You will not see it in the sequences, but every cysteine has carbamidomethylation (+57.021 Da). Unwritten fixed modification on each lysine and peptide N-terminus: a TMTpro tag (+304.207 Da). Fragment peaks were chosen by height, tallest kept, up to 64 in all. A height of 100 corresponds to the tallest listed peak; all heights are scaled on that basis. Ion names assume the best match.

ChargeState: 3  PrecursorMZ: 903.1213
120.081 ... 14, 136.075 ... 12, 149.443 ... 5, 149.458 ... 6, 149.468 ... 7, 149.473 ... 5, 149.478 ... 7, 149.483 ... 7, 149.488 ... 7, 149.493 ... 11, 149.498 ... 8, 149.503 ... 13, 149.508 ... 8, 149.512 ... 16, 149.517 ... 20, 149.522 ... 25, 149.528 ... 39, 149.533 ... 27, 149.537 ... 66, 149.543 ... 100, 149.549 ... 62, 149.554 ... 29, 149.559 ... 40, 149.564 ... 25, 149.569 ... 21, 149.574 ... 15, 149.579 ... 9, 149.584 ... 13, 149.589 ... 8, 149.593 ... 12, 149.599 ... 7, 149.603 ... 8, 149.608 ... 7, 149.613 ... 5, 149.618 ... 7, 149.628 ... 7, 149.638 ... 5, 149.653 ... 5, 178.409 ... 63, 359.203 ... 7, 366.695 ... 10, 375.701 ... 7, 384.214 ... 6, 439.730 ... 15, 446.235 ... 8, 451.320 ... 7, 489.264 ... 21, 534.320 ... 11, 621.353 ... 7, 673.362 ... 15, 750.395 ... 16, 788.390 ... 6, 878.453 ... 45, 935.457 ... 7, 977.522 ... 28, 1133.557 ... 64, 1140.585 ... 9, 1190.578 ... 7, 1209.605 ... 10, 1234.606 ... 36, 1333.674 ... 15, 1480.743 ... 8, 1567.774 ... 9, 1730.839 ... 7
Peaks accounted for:
120.081 imm(F)
136.075 imm(Y)
359.203 y3
446.235 y4
534.320 b2
621.353 b3
673.362 y6
750.395 b4
788.390 y7
878.453 b5
935.457 y8
977.522 b6
1133.557 y10
1140.585 b7
1209.605 b8-H2O
1234.606 y11
1333.674 y12
1480.743 y13
1567.774 y14
1730.839 y15
Sequence: TQSEQVYSFVTPTFDQVSPSR, 99%
Mods: only the fixed ones
Monoisotopic mass: 2706.3462 Da
Intensity explained: 29%
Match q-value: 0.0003
Neutral mass: 2706.342 Da
Order not shown by the fragments: T1-Q2, P12-T13, Q16-V17, P19-R21

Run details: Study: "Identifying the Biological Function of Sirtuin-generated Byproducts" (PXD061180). The sample originates from Homo sapiens. Experimental condition: strain: HCT116; material: cell lysate; extract: soluble fraction after 48-58 °C heat gradient; multiplexed treatments: water control, O-acetyl-ADP-ribose, ADP-ribose, nicotinamide, NAD, AMP (1 mM each). The peptides result from digestion with trypsin. Which instrument and fragmentation? Orbitrap Fusion Lumos and HCD.